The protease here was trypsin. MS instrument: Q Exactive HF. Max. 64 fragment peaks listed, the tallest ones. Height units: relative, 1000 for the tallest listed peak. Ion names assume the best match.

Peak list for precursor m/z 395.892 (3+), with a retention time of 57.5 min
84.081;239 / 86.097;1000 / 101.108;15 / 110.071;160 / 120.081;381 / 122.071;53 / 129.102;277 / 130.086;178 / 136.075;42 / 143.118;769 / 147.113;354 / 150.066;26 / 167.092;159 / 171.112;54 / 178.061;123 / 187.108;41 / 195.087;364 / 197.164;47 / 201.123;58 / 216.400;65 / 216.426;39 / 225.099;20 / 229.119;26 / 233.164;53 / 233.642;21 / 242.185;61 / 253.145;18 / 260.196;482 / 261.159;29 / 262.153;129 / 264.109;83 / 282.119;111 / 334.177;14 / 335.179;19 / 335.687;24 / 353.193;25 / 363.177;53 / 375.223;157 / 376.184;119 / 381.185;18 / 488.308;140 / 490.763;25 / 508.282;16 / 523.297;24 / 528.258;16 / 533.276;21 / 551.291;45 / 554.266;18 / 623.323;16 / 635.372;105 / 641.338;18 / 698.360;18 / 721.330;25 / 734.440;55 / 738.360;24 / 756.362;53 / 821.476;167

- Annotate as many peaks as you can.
  84.08 (imm K-NH3) | 86.10 (imm L/I) | 101.11 (imm K) | 110.07 (imm H) | 120.08 (imm F) | 129.10 (y1-H2O) | 130.09 (y1-NH3) | 143.12 (a2) | 147.11 (y1) | 167.09 (int. GH-CO) | 171.11 (b2) | 187.11 (int. SV) | 195.09 (int. GH) | 201.12 (int. LD-CO) | 225.10 (int. HS) | 229.12 (int. LD) | 233.16 (int. FL-CO) | 242.19 (y2-H2O) | 260.20 (y2) | 261.16 (int. FL) | 264.11 (int. GHS-H2O) | 282.12 (int. GHS) | 334.18 (int. SVF) | 375.22 (y3) | 376.18 (int. FLD) | 381.19 (int. GHSV) | 488.31 (y4) | 508.28 (y9 2+) | 523.30 (a6) | 533.28 (b6-H2O) | 551.29 (b6) | 635.37 (y5) | 698.36 (b7) | 734.44 (y6) | 821.48 (y7)

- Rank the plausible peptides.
  GLGHSVFLDLK [secure, 99%]

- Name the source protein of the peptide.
  Orotidine 5'-phosphate decarboxylase (pyrF, Q8DTV1), residues 53 to 63.